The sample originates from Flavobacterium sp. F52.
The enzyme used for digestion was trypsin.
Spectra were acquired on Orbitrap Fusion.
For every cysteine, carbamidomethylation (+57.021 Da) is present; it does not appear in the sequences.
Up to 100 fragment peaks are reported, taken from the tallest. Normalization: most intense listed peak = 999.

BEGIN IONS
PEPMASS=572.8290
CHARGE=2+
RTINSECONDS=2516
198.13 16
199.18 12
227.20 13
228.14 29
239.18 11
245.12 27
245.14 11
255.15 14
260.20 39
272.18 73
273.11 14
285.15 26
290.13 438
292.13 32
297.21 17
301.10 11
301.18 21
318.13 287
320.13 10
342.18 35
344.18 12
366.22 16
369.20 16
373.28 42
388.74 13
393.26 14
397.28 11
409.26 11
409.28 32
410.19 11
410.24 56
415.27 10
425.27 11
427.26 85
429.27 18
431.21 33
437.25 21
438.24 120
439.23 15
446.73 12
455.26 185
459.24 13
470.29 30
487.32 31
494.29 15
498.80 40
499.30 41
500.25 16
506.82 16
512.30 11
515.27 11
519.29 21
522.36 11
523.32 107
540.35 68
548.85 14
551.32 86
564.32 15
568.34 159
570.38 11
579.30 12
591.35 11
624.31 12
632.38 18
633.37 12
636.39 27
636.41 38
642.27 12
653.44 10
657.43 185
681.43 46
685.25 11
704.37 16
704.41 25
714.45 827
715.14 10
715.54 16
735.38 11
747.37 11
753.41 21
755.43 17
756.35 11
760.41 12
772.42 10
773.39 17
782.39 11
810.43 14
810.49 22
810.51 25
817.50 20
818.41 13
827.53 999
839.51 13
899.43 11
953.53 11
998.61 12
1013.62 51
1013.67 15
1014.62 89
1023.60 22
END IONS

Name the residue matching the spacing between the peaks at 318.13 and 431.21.
Difference 113.08, in line with leucine or isoleucine (L/I) (residue mass 113.08).

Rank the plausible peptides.
1) MWIGGLNILK [0.99]

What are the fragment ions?
y_2: 260.20
int GLN: 285.15
a_2: 290.13
b_2: 318.13
y_3: 373.28
b_3: 431.21
y_4-17: 470.29
y_4: 487.32
y_9-17^2+: 498.80
y_9-17^2+ 13C: 499.30
parent-17^2+: 564.32
y_6: 657.43
y_7: 714.45
y_8-17: 810.51
y_8: 827.53
y_9: 1013.62

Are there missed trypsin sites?
Zero missed sites.

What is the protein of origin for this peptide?
L-arabinose isomerase (araA, A0A444W2N1, Flavobacterium anhuiense), residues 110 to 119.